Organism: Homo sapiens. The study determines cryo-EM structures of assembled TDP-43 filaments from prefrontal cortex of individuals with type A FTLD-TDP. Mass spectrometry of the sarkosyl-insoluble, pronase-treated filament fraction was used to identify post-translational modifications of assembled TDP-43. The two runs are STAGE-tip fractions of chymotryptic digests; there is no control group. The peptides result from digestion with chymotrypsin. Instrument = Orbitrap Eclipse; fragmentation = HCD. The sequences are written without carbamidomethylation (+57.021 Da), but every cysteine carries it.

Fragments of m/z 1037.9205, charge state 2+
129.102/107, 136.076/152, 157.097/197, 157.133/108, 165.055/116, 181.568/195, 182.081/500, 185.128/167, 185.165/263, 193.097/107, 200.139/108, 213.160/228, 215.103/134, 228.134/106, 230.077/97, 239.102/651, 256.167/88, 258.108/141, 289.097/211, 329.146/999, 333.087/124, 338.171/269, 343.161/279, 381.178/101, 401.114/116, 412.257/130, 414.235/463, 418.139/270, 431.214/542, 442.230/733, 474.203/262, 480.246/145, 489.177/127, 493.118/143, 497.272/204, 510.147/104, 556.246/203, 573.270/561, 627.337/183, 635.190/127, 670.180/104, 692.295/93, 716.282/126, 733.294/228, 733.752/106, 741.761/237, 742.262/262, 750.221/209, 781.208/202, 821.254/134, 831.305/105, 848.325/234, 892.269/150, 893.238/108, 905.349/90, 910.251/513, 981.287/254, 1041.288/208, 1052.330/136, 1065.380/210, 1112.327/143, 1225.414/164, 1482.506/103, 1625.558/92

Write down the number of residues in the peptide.
Number of residues: 18.

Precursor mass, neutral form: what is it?
It is 2073.826 Da, since (m/z − 1.00728) × 2 gives that value.

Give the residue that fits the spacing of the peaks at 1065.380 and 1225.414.
The spacing of 160.034 matches cysteine (C) with carbamidomethylation, whose residue mass is 160.031.

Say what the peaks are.
182.081 is y1 +Y, 239.102 is y2 +G, 338.171 is y3 +V, 215.103 is b2 +VD, 329.146 is b3 +N, 442.230 is b4 +L, 573.270 is b5 +M, 733.294 is b6 +C, 848.325 is b7 +D, 905.349 is b8 +G, 1065.380 is b9 +C, 1225.414 is b10 +C, 1482.506 is b12 +QE, 556.246 is b5-NH3, 716.282 is b6-NH3, 831.305 is b7-NH3, 414.235 is a4, 256.167 is internal-AAI, 333.087 is internal-CDG, 343.161 is internal-DNL, 418.139 is internal-CQE, 474.203 is internal-DNLM, 489.177 is internal-CQEA, 493.118 is internal-CDGC, 136.076 is Imm-Y

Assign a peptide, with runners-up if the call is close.
VDNLMCDGCCQEAAIVGY
Chance of being right: 0.99
Alternatives: nothing close

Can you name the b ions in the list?
b2, b3, b4, b5, b6, b7, b8, b9, b10 and b12.

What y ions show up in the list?
y1, y2 and y3.